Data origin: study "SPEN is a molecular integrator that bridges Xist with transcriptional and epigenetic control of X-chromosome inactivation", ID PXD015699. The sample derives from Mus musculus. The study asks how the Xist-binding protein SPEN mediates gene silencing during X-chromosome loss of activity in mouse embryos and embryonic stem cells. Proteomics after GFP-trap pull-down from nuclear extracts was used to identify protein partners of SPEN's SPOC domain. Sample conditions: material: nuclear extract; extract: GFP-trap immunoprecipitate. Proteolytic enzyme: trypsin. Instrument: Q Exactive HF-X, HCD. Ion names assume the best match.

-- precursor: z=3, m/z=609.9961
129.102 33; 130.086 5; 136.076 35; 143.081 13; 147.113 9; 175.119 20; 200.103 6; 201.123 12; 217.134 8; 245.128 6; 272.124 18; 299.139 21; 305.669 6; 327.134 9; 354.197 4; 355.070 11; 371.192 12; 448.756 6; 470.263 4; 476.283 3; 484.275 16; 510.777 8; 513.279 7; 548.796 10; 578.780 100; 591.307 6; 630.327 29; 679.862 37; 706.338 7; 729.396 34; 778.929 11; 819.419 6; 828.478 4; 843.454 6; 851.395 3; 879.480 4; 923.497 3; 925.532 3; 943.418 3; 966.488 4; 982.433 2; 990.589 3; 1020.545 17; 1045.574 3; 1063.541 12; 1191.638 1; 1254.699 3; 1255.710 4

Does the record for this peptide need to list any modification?
No, nothing to report.

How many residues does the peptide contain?
The peptide has 17 residues.

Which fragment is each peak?
y1 at 175.119; y8(2+) at 448.756; y9(2+) at 484.275; y10(2+) at 548.796; y11(2+) at 630.327; y12(2+) at 679.862; y13(2+) at 729.396; y14(2+) at 778.929; y15(2+) at 843.454; b2 at 143.081; b3 at 272.124; b4 at 371.192; b5 at 470.263; y8-NH3 at 879.480; Imm-Y at 136.076

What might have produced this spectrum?
AAEVVVYEAPQPGRVSR
Confidence: near certain

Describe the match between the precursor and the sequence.
The error is +1.4 ppm, given a calculated m/z of 609.9952.

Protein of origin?
Taperin (Tprn, A2AI08), residues 120 to 136.

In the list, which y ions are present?
y1, y8, y9, y10, y11, y12, y13, y14 and y15.